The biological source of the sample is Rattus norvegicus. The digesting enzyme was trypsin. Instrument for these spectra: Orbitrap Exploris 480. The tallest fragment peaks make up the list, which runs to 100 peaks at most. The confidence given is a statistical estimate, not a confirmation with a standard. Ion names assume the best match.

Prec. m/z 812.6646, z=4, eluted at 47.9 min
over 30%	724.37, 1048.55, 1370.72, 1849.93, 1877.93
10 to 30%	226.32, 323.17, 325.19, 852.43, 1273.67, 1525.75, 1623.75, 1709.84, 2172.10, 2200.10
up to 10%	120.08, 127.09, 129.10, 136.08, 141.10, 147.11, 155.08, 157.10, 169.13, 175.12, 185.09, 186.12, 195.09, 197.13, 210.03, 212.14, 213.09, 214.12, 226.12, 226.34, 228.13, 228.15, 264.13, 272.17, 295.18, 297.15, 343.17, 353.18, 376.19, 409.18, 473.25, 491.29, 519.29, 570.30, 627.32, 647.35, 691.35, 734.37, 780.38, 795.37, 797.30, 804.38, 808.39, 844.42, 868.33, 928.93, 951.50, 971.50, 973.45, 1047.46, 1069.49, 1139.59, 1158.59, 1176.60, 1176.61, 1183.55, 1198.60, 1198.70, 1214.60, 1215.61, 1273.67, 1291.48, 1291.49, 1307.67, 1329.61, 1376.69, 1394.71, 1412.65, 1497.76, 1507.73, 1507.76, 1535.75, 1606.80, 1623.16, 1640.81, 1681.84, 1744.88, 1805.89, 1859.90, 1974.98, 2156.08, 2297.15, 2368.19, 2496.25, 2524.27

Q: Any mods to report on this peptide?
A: Yes. Reportable: deamidation on N3.

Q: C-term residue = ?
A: It is arginine (R).

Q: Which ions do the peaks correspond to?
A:
PG-CO internal 127.09
PG internal 155.08
PS-CO internal 157.10
PV-CO internal 169.13
y1 175.12
PS internal 185.09
PV internal 197.13
PQ internal 226.12
VQ internal 228.13
b2 228.15
PPQ internal 323.17
QPV internal 325.19
b3 343.17
PSPA internal 353.18
y4 376.19
y5 473.25
PPQPV internal 519.29
y6 570.30
y7 627.32
PPQPVQ internal 647.35
b21 3+ 691.35
y8 724.37
y9 852.43
y10 951.50
b9 971.50
y11 1048.55
b11 1139.59
y12-H2O 1158.59
y12 1176.61
b24 2+ 1198.60
y13 1273.67
y14 1370.72
b14-H2O 1376.69
b14 1394.71
a15 1497.76
b15-H2O 1507.73
b15 1525.75
a17 1681.84
b17 1709.84
a19 1849.93
b19 1877.93
b20 1974.98
a22 2172.10
b22 2200.10
b23 2297.15
b25 2524.27

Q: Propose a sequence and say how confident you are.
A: RAN(deam)SVQASRPAPASMPSPAPPQPVQPGPPGGSR
ID confidence: 0.95

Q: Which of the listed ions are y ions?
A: y1, y4, y5, y6, y7, y8, y9, y10, y11, y12, y13 and y14.

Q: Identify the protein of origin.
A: Rabphilin-3A (Rph3a, P47709), residues 271 to 303.

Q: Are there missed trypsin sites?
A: Cleavage was missed after R1, for a total of 1.

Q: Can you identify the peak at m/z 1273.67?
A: The ion y13 accounts for m/z 1273.67: the last 13 residues (PQPVQPGPPGGSR), charge 1+.